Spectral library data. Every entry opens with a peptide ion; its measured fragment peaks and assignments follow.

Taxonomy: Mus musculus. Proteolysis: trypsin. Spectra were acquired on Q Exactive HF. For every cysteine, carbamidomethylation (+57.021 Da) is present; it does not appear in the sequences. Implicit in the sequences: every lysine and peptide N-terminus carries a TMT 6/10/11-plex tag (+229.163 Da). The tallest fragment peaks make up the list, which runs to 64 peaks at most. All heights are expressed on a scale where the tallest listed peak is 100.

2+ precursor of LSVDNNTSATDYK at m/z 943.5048
102.06=2
110.07=7
112.09=2
136.08=4 = immonium Y
143.12=2
155.08=2
158.09=4
173.15=5
175.12=13
175.16=4
176.16=6
186.15=4
188.16=9
229.17=2
230.17=100 = whole tag
243.13=2
248.18=3
273.21=2
287.19=2
300.16=3
311.14=3
315.26=14 = a1
328.20=2
329.15=3 = internal VDN
331.22=7
339.13=8
343.25=20 = b1
345.22=7
357.14=4
376.28=22 = y1
382.21=2
400.28=2
402.29=5 = a2
412.28=3 = b2-H2O
416.31=2
430.29=21 = b2
444.30=3
452.21=3
501.36=6 = a3
529.36=7 = b3
539.34=37 = y2
573.35=9
644.38=22 = b4
654.37=5 = y3
674.39=5
702.39=22
755.42=6 = y4
758.43=6 = b5
787.47=3
789.47=2
815.47=5
826.45=4 = y5
832.50=3
844.48=3 = a6
872.47=5 = b6
913.49=6 = y6
925.48=4
935.49=2
973.51=3 = b7
1014.53=3 = y7
1060.54=3 = b8
1242.62=3 = y9
1347.66=4 = b11
1728.86=2
Conf.: 99%

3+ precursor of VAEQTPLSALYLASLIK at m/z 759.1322
104.05=4
110.07=5
120.08=17
133.09=6
136.08=37 = immonium Y
175.12=4
176.16=4
183.15=16 = internal PL-CO
201.12=5 = internal LS
211.14=10 = internal PL
230.17=60 = whole tag
249.16=12 = internal LY-CO
254.15=7 = internal LSA-H2O
272.16=5 = internal LSA
277.15=8 = internal LY
280.17=55 = internal PLS-H2O
298.18=7 = internal PLS
324.16=5
329.24=6 = b1
343.25=5
351.20=12
369.21=5 = internal PLSA
369.24=8
370.71=11
376.28=100 = y1
379.72=11
400.28=7 = b2
419.24=21
428.24=9
447.31=4
463.31=13
473.33=4
484.78=10
489.36=81 = y2
510.29=17
519.30=15
528.30=6
529.32=14 = b3
539.38=5
541.31=4
554.81=17
602.45=19 = y3
626.37=5
629.38=4 = a4
652.46=14
657.38=35 = b4
658.36=28
689.48=31 = y4
713.40=7
714.40=11
730.43=7
740.42=23 = b5-H2O
771.45=19
784.44=5
873.60=8 = y6
884.53=10
968.57=9 = b7
998.57=4
1036.66=5 = y7
1037.57=7
1055.60=8 = b8
1108.62=9 = b9-H2O
1126.63=19 = b9
1239.72=10 = b10
Conf.: 99%

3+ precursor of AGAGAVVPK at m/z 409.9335
110.07=1
173.15=1
176.16=1
186.15=1
188.16=2
230.17=28 = whole tag
237.17=20 = y2++
273.21=3 = a1
301.21=6 = b1
315.20=1
316.20=1
318.21=1
319.21=1
330.27=1
358.23=5 = b2
375.27=3
376.28=45 = y1
386.26=2
401.27=4 = a3
429.27=10 = b3
458.29=3 = a4
472.33=3
473.33=84 = y2
485.29=2
486.29=56 = b4
528.33=2
529.33=46 = a5
556.32=4
557.33=100 = b5
572.40=2 = y3
628.40=15 = a6
656.39=25 = b6
Conf.: 99%

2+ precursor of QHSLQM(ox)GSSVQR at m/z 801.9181
101.07=9 = immonium Q
110.07=34 = immonium H
112.09=9 = immonium R-NH3
116.07=8
158.09=11 = y1-NH3
173.15=10
175.12=54 = y1
175.16=11
186.15=6
188.16=12
225.10=11
229.13=7
230.17=100 = whole tag
247.20=13
268.14=7
269.12=9
272.19=6
286.15=16 = y2-NH3
297.12=6
303.18=6 = y2
330.23=45 = a1
358.23=74 = b1
402.25=9 = y3
412.24=11
453.75=10
466.24=5 = internal HSLQ
467.29=22 = a2
489.28=9 = y4
495.29=32 = b2
551.29=6
554.33=11 = a3
560.29=6
564.31=7 = b3-H2O
572.35=10
582.32=30 = b3
584.29=5
631.32=8
633.33=21 = y6
667.41=11 = a4
677.39=8 = b4-H2O
695.41=28 = b4
712.43=6
716.37=19 = y7-CH4SO
727.39=22
734.40=8
759.38=5
760.91=7
761.41=14
769.92=77 = parent-CH4SO++
795.47=11 = a5
823.46=20 = b5
827.40=7
844.43=15 = y8-CH4SO
957.51=18 = y9-CH4SO
1044.55=43 = y10-CH4SO
1164.58=6
1181.60=39 = y11-CH4SO
1292.64=6
1309.67=7
1363.69=6
1364.68=10
1380.70=16
1381.70=41
1384.71=28
Conf.: 99%